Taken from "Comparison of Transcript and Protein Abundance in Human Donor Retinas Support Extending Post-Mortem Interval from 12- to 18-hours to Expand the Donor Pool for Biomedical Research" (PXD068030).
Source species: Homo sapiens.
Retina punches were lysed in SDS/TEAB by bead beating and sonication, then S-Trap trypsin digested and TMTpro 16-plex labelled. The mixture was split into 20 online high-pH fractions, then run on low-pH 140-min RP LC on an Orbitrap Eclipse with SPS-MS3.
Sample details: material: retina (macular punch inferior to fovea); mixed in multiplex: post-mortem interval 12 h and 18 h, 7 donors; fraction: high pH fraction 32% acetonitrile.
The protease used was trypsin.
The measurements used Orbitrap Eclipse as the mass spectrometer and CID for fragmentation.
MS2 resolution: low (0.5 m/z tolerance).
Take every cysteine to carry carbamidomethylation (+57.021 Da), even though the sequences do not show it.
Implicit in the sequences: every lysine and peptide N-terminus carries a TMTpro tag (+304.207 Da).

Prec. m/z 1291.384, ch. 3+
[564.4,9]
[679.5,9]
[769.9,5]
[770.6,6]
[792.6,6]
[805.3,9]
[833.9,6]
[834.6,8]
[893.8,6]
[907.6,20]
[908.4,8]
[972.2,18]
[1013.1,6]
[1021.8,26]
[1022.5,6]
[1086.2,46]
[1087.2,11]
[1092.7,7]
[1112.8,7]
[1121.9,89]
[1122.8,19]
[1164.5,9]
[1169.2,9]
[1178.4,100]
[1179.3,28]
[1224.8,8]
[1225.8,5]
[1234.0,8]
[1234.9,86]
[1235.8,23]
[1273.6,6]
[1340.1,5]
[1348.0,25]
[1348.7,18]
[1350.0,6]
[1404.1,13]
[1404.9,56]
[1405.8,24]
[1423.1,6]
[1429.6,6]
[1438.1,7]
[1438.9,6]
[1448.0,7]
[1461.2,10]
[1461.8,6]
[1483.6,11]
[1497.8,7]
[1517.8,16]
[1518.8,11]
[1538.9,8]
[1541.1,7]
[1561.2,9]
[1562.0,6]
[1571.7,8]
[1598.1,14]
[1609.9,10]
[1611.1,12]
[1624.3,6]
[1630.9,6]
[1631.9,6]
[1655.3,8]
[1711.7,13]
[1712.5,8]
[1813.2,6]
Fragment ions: y2 +LK (564.4), y3 +D (679.5), y4 +I (792.6), y5 +D (907.6), y7 +NA (1092.7), y10 +NPT (1404.9), y11 +I (1517.8), y12 +I (1630.9), b8 (1224.8), b11 +SNL (1538.9), b12 +A (1609.9), b12^2 (805.3), b15^2 +GFE (972.2), b16^2 +V (1021.8), b17^2 +E (1086.2), b18^2 +A (1121.9), b19^2 +I (1178.4), b20^2 +I (1234.9), b24^2 (1448.0), b25^2 +A (1483.6), b26^2 +D (1541.1), b29^2 +IDL (1711.7), y9-17 (1273.6), b18-18^2 (1112.8), b19-18^2 (1169.2), b8 13C (1225.8), y10 13C (1405.8), y11 13C (1518.8), b12 13C (1611.1), y12 13C (1631.9)
Putative peptide: LNLIHSEISNLAGFEVEAIINPTNADIDLK
Confidence: very strong, 99%
Molecular formula: C161[13C]14H285N39[15N]4O54; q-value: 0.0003; Order not shown by the fragments: L1-I8, S9-L11, G13-E15, N21-T23